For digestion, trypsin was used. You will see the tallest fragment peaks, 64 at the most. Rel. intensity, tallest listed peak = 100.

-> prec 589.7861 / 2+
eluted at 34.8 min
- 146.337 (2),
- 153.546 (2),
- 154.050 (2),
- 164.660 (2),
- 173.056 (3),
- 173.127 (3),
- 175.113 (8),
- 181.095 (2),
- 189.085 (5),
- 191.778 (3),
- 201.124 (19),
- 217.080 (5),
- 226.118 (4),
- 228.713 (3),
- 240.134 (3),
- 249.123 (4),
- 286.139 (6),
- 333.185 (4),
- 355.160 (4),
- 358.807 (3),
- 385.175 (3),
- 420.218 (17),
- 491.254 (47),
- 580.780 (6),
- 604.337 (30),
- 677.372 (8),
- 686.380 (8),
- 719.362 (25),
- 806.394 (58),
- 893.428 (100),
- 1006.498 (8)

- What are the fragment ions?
    893.428 y9
  806.394 y8
  491.254 y5
  604.337 y6
  719.362 y7
  201.124 LS internal
  420.218 y4
  1006.498 y10
  286.139 b3
  580.780 p-H2O^2
  355.160 b4-H2O
  333.185 y3
  173.127 LS-CO internal
  173.056 b2

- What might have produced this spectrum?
  GDLSSDIASGTR (confident)

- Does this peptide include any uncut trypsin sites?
  None present.

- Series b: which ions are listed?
  b2 and b3.

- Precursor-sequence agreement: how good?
  Calculated m/z 589.7860 implies an error of +0.1 ppm.